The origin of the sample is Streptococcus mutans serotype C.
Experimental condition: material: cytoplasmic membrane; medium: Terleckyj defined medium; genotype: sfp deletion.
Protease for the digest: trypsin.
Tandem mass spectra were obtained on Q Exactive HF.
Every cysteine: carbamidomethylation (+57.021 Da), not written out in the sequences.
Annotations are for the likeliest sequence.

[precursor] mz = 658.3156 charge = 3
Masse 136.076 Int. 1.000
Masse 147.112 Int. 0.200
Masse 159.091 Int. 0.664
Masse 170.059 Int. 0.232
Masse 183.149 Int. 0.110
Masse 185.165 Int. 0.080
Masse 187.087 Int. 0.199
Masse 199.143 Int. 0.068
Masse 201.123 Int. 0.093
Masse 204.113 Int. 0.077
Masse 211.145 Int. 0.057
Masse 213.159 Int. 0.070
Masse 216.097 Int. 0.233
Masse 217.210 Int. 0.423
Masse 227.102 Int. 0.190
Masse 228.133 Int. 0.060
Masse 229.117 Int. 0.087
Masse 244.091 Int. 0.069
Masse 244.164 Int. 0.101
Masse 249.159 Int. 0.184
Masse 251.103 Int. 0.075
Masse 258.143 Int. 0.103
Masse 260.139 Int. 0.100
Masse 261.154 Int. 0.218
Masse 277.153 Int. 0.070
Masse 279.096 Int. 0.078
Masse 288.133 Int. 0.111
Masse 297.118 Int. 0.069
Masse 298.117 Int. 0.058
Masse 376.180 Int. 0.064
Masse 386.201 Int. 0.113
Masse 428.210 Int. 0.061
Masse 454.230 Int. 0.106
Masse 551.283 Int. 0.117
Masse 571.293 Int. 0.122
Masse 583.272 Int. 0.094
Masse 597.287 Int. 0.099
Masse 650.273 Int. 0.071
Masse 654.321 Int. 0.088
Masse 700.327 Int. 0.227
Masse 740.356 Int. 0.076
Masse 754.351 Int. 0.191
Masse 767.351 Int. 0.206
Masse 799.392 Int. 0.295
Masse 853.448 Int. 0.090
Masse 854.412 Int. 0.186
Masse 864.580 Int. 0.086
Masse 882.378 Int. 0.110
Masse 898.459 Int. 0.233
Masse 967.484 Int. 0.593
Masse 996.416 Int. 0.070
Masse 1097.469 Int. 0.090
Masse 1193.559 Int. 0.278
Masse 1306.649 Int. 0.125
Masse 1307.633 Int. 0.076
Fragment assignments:
y1	147.112
y4	551.283
y6	767.351
y7	882.378
y8	996.416
y9	1097.469
b2	288.133
b11	1307.633
y2-NH3	258.143
y3-H2O	386.201
a2	260.139
immonium W	159.091
Suggested sequence: TWSQFILTNDTDFEQK (98%)
Modified residues: none | Chemical formula: C89H129N21O30 | Precursor error: +1.8 ppm | Explained intensity: 22% | Organism: Streptococcus mutans | Measured neutral mass: 1971.925 Da
Likely also present: LPERDEINPEINEALVVEFYNK (4+, m/z 658.59): b2 211.145, y2 261.154, y5 700.327, b6 740.356, y6 799.392, y7 898.459, b8 967.484, b11 1306.649